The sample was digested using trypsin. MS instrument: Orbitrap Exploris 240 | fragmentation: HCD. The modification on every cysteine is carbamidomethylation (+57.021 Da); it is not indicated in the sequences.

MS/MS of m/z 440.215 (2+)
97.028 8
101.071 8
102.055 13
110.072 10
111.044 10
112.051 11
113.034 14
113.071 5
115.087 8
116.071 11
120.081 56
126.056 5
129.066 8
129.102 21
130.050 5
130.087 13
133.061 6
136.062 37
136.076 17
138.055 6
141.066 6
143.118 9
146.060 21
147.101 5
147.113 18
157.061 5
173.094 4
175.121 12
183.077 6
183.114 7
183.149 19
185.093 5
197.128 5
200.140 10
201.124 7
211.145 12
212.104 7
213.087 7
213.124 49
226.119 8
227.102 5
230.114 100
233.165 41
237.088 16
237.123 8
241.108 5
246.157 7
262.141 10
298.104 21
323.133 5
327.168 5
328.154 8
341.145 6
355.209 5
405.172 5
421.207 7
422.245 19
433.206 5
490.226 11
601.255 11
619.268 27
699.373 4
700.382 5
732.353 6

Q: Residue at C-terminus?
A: K, that is, lysine.

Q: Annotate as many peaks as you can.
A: 147.113 -> y1+; 262.141 -> y2+; 433.206 -> y4+; 490.226 -> y5+; 619.268 -> y6+; 732.353 -> y7+; 129.102 -> y1-H2O+; 130.087 -> y1-NH3+; 233.165 -> a2+; 102.055 -> Imm-E; 120.081 -> Imm-F

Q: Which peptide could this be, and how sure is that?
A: FIEGGNDK, 99%

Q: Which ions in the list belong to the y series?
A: y1, y2, y4, y5, y6 and y7.